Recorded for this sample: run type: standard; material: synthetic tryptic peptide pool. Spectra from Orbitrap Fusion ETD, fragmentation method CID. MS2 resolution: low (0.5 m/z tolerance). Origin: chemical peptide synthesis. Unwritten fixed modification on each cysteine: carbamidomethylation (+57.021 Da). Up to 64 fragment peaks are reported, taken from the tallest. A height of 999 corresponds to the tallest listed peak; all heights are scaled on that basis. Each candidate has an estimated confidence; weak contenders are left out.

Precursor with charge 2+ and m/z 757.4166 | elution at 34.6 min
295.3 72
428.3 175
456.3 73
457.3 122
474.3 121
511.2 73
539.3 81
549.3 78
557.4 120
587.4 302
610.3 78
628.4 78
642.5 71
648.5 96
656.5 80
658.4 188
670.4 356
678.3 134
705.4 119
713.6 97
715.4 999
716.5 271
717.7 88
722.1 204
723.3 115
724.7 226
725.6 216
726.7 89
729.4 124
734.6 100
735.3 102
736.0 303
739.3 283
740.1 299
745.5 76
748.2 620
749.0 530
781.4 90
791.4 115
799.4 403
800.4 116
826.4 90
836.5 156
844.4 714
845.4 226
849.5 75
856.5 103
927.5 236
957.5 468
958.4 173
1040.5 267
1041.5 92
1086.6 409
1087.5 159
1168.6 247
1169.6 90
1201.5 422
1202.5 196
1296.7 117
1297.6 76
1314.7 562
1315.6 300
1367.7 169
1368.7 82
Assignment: AKLDELEGALQQAK (confident, 99%)
Chemical formula: C65H112N18O23; Precursor mass error: +2.6 ppm; Explained intensity: 71%; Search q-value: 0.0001; Observed mass: 1512.819 Da
Peak assignments: 715.4 y7, 844.4 y8, 748.2 precursor-H2O++, 1314.7 y12, 957.5 y9, 1201.5 y11, 1086.6 y10, 799.4 b7, 670.4 b6, 587.4 y5, 1315.6 y12 isotope, 716.5 y7 isotope, 1040.5 b10, 1168.6 b11, 927.5 b9, 845.4 y8 isotope, 722.1 y13++, 1202.5 y11 isotope, 658.4 y6, 428.3 b4, 958.4 y9 isotope, 1367.7 b13, 1087.5 y10 isotope, 457.3 y4-NH3, 474.3 y4, 557.4 b5, 1296.7 b12, 800.4 b7 isotope, 856.5 b8, 1041.5 b10 isotope, 826.4 y8-H2O, 781.4 b7-H2O, 1169.6 b11 isotope, 1368.7 b13 isotope, 539.3 b5-H2O, 456.3 y4-H2O, 295.3 b3-H2O, 642.5 a6